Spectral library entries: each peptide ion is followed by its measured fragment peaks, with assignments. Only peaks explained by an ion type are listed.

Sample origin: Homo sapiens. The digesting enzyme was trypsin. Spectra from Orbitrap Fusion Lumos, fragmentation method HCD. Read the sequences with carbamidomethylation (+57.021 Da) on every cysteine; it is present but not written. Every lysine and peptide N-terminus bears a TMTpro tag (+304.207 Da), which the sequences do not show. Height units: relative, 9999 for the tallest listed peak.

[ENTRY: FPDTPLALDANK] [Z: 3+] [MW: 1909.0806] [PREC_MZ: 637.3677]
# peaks
    282.181  1189 = internal PLA
    305.214  1686 = cleaved tag
    451.319  6819 = y1
    452.282  3500 = b1
    565.362  4451 = y2
    619.373  965 = y3-NH3
    664.361  2705 = b3
    747.396  2566 = b4-H2O
    751.425  4315 = y4
    765.409  9004 = b4
    862.461  9999 = b5
    864.509  1567 = y5
    975.546  1430 = b6
    1046.582  1708 = b7
$$$$
P(correct): 0.99

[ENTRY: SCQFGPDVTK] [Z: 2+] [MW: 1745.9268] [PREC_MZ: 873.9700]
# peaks
    305.214  5183 = cleaved tag
    392.245  3417 = b1
    451.319  9709 = y1
    552.275  1684 = b2
    552.366  6415 = y2
    651.435  7382 = y3
    652.339  2065 = a3
    680.334  6012 = b3
    799.408  2908 = a4
    827.403  6234 = b4
    863.514  5921 = y5
    864.963  3053 = p-H2O^2
    884.424  5547 = b5
    920.535  9999 = y6
    1067.602  4368 = y7
    1096.503  7549 = b7
    1178.631  1156 = y8-NH3
    1195.571  3926 = b8
    1296.622  2893 = b9
    1355.687  2717 = y9
$$$$
P(correct): 0.99

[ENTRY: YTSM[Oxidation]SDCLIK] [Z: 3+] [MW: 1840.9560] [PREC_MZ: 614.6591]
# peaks
    305.214  1300 = cleaved tag
    363.097  333 = internal SDC
    451.320  9999 = y1
    468.277  930 = b1
    564.403  5897 = y2
    569.325  1284 = b2
    638.346  1264 = b3-H2O
    656.357  1286 = b3
    677.488  1171 = y3
    803.391  1544 = b4
    837.517  508 = y4
    890.424  357 = b5
    941.452  542 = b6-CH4SO
    1005.450  1401 = b6
    1165.480  1027 = b7
    1278.564  373 = b8
$$$$
P(correct): 0.99